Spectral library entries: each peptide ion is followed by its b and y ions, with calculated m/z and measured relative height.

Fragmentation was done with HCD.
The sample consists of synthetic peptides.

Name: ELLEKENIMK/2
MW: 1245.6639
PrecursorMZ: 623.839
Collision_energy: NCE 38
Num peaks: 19
147.113 75 y1
243.134 100 b2
278.153 59 y2
356.218 12 b3
381.713 5 y6²⁺
391.237 10 y3
446.234 4 y7²⁺
485.266 26 b8²⁺
502.776 12 y8²⁺
505.280 26 y4
559.318 7 y9²⁺
613.356 2 b5
634.323 34 y5
742.398 8 b6
762.418 47 y6
856.441 20 b7
891.460 45 y7
969.525 12 b8
1004.544 32 y8

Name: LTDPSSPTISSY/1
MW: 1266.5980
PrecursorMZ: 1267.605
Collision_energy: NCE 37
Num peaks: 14
182.081 65 y1
215.139 86 b2
269.113 100 y2
330.166 91 b3
356.145 49 y3
427.219 58 b4
469.229 21 y4
514.251 16 b5
570.277 9 y5
601.283 47 b6
667.330 60 y6
698.336 16 b7
754.362 7 y7
799.383 7 b8

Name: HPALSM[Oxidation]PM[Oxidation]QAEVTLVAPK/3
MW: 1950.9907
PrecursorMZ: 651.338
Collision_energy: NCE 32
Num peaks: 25
147.113 15 y1
235.119 33 b2
244.166 66 y2
306.156 3 b3
315.203 43 y3
327.157 13 b6²⁺
375.684 11 b7²⁺
414.271 13 y4
419.240 6 b4
449.202 18 b8²⁺
506.272 11 b5
513.231 10 b9²⁺
527.355 9 y5
548.749 14 b10²⁺
628.403 25 y6
650.352 26 y12²⁺
653.308 100 b6
727.471 19 y7
856.514 38 y8
897.396 11 b8
927.551 32 y9
1025.454 3 b9
1055.609 24 y10
1225.534 5 b11
1299.698 5 y12

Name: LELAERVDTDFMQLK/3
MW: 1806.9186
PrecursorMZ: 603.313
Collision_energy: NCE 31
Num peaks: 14
147.113 10 y1
243.134 45 b2
260.197 11 y2
356.218 2 b3
388.255 4 y3
519.296 3 y4
626.821 5 y10²⁺
666.364 8 y5
691.343 9 y11²⁺
726.861 40 y12²⁺
781.391 1 y6
783.403 100 y13²⁺
847.925 39 y14²⁺
882.439 5 y7